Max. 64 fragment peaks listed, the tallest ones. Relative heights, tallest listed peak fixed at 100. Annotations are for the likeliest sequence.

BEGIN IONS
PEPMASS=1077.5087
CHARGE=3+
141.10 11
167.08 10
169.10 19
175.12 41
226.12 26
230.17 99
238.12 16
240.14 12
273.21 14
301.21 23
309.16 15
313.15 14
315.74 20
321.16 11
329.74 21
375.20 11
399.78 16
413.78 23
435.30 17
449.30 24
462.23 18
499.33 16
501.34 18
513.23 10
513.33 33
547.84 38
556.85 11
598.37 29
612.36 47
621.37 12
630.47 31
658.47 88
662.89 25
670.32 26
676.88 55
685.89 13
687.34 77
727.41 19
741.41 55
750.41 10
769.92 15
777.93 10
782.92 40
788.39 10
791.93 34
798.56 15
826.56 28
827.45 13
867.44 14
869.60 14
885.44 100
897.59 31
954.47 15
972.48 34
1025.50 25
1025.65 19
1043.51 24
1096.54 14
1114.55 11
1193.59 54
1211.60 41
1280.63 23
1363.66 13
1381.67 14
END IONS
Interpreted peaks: 141.10: internal PA-CO | 169.10: internal PA | 175.12: y1 | 226.12: internal PQ | 230.17: cleaved tag | 240.14: internal PAA | 273.21: a1 | 301.21: b1 | 313.15: internal PQS | 329.74: b2²⁺ | 375.20: y3 | 413.78: b4²⁺ | 449.30: b5²⁺ | 462.23: y4 | 513.23: internal PQSAE | 513.33: b6²⁺ | 547.84: b7-H2O²⁺ | 556.85: b7²⁺ | 612.36: b8-H2O²⁺ | 621.37: b8²⁺ | 630.47: a2 | 658.47: b2 | 670.32: y6-NH3 | 676.88: b9-H2O²⁺ | 685.89: b9²⁺ | 687.34: y6 | 741.41: b10-H2O²⁺ | 750.41: b10²⁺ | 788.39: y7 | 791.93: b11-H3PO4²⁺ | 798.56: a4 | 826.56: b4 | 827.45: b12-H3PO4²⁺ | 867.44: y8-H2O | 869.60: a5 | 885.44: y8 | 897.59: b5 | 954.47: y9-H2O | 972.48: y9 | 1025.50: y10-H2O | 1025.65: b6 | 1043.51: y10 | 1096.54: y11-H2O | 1114.55: y11 | 1193.59: y12-H2O | 1211.60: y12 | 1280.63: y13-H3PO4 | 1381.67: y14-H3PO4
Ranking:
  (tmt)-AK(tmt)PAAQSEEET(ph)ATS(ph)PAASPTPQSAER, about even
  (tmt)-AK(tmt)PAAQS(ph)EEETATS(ph)PAASPTPQSAER, less likely
  (tmt)-AK(tmt)PAAQSEEET(ph)ATSPAAS(ph)PTPQSAER, less likely
Positional isomers that this scan does not fully resolve.
From protein: Eukaryotic translation initiation factor 3 subunit B (Eif3b, Q8JZQ9)
Residues: 62-87
Species: Mus musculus
Precursor neutral mass: 3229.504 Da

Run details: Sample organism: Mus musculus. Sample details: strain: C57BL/6J; material: pancreatic islets.